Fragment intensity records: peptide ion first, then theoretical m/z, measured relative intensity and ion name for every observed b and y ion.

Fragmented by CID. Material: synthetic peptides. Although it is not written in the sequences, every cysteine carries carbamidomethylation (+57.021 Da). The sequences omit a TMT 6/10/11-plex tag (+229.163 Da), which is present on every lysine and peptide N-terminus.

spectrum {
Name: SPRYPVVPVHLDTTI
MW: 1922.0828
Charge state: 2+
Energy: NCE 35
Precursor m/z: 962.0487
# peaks
m_z = 562.3083, h = 0.02, ann = y5
m_z = 570.3561, h = 0.02, ann = b3
m_z = 612.8687, h = 0.01, ann = b9++
m_z = 681.3982, h = 0.11, ann = b10++
m_z = 699.3672, h = 0.03, ann = y6
m_z = 733.4194, h = 0.02, ann = b4
m_z = 737.9402, h = 0.04, ann = b11++
m_z = 795.4537, h = 0.23, ann = b12++
m_z = 803.9512, h = 0.02, ann = y14++
m_z = 830.4722, h = 0.12, ann = b5
m_z = 845.9775, h = 0.03, ann = b13++
m_z = 895.4883, h = 0.16, ann = y8
m_z = 896.5014, h = 0.28, ann = b14++
m_z = 929.5406, h = 1.00, ann = b6
m_z = 994.5568, h = 0.01, ann = y9
m_z = 1028.6090, h = 0.11, ann = b7
m_z = 1224.7302, h = 0.04, ann = b9
m_z = 1606.8951, h = 0.01, ann = y14
}

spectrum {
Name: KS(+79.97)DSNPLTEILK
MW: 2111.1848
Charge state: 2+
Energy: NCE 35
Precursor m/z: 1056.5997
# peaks
m_z = 376.2757, h = 0.26, ann = y1
m_z = 473.3127, h = 0.02, ann = y6++
m_z = 489.3598, h = 0.23, ann = y2
m_z = 578.8606, h = 0.01, ann = y8++
m_z = 584.2942, h = 0.01, ann = b6++
m_z = 587.4281, h = 0.21, ann = b1
m_z = 602.4438, h = 0.21, ann = y3
m_z = 640.8362, h = 0.02, ann = b7++
m_z = 691.3600, h = 0.06, ann = b8++
m_z = 731.4865, h = 0.15, ann = y4
m_z = 754.4265, h = 0.03, ann = b2
m_z = 755.8813, h = 0.05, ann = b9++
m_z = 763.3892, h = 0.18, ann = y11++
m_z = 812.4234, h = 0.09, ann = b10++
m_z = 832.5341, h = 0.17, ann = y5
m_z = 868.9655, h = 0.40, ann = b11++
m_z = 869.4534, h = 0.48, ann = b3
m_z = 945.6182, h = 0.06, ann = y6
m_z = 956.4854, h = 0.10, ann = b4
m_z = 1042.6710, h = 0.40, ann = y7
m_z = 1070.5283, h = 0.12, ann = b5
m_z = 1156.7139, h = 0.14, ann = y8
m_z = 1243.7460, h = 1.00, ann = y9
m_z = 1280.6652, h = 0.05, ann = b7
m_z = 1358.7728, h = 0.23, ann = y10
m_z = 1381.7129, h = 0.01, ann = b8
m_z = 1510.7555, h = 0.07, ann = b9
m_z = 1525.7712, h = 0.14, ann = y11
m_z = 1623.8395, h = 0.08, ann = b10
m_z = 1736.9236, h = 0.12, ann = b11
}

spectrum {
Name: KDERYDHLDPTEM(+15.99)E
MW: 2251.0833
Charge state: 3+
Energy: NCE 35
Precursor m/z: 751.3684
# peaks
m_z = 295.0958, h = 0.02, ann = y2
m_z = 351.7312, h = 0.03, ann = b2++
m_z = 587.4281, h = 0.01, ann = b1
m_z = 622.2389, h = 0.22, ann = y5
m_z = 633.3481, h = 0.26, ann = b6++
m_z = 701.8776, h = 0.12, ann = b7++
m_z = 702.4550, h = 0.34, ann = b2
m_z = 737.2658, h = 0.03, ann = y6
m_z = 758.4196, h = 0.12, ann = b8++
m_z = 775.8250, h = 0.03, ann = y12++
m_z = 815.9331, h = 1.00, ann = b9++
m_z = 914.9833, h = 0.02, ann = b11++
m_z = 979.5046, h = 0.10, ann = b12++
m_z = 987.4088, h = 0.06, ann = y8
m_z = 1053.0223, h = 0.01, ann = b13++
m_z = 1265.4990, h = 0.01, ann = y10
}